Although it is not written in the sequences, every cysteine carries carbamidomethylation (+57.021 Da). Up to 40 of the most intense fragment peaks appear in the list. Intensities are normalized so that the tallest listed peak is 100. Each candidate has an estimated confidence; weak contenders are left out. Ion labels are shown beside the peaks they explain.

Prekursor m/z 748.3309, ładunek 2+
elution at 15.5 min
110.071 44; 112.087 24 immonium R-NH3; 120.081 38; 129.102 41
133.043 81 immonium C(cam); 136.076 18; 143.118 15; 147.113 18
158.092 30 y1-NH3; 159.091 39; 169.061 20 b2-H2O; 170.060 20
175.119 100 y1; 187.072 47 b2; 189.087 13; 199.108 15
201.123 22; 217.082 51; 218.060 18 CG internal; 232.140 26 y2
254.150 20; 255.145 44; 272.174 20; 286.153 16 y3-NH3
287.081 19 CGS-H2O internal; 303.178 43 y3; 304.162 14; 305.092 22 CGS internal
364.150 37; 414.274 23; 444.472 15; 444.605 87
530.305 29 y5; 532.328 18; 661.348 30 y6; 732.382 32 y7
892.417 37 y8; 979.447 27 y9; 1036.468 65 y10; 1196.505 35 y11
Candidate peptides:
* EGICGSCAMNIAGR, probability 99%
Theoretical neutral mass: 1494.6378 Da | Error: +6.3 ppm | Backbone bonds with an ion: 11 of 13 | Order taken from the database: E1-G2, N10-I11

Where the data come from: The study covers Rattus norvegicus and Clonorchis sinensis. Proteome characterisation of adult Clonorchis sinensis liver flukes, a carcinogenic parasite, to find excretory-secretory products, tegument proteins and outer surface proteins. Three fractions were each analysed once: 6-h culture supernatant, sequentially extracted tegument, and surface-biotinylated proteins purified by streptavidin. Recorded for this sample: time: adult stage. Proteolysis: trypsin. For these measurements the instrument was LTQ Orbitrap Elite.